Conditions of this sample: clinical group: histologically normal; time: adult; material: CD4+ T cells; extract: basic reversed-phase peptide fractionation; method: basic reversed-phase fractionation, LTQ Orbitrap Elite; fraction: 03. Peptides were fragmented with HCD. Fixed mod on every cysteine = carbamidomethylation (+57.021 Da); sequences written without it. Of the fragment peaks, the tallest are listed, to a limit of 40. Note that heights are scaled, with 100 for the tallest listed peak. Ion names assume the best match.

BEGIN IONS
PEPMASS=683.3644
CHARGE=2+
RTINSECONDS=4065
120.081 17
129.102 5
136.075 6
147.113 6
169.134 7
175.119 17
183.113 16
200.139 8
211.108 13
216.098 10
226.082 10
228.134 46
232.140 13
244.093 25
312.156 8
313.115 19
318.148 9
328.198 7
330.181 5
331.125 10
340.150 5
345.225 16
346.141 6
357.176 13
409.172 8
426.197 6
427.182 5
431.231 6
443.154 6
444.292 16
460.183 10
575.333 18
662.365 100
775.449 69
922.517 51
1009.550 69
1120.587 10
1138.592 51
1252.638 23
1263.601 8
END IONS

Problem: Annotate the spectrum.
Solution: y1 +R (175.119) | y2 +G (232.140) | y3 +I (345.225) | y4 +V (444.292) | y5 +M (575.333) | y6 +S (662.365) | y7 +I (775.449) | y8 +F (922.517) | y9 +S (1009.550) | y10 +E (1138.592) | y11 +N (1252.638) | b2 +IN (228.134) | b3 +E (357.176) | y3-NH3 (328.198) | y10-H2O (1120.587) | b2-NH3 (211.108) | b3-NH3 (340.150) | b4-H2O (426.197) | b4-NH3 (427.182) | a2 (200.139) | internal-NE-CO (216.098) | internal-NE-H2O (226.082) | internal-NE (244.093) | internal-NES-H2O (313.115) | internal-SMV (318.148) | internal-NES (331.125) | internal-ISMV (431.231) | F immonium (120.081)

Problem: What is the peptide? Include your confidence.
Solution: INESFISMVIGR, probability 0.99

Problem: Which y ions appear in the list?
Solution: y1, y2, y3, y4, y5, y6, y7, y8, y9, y10 and y11.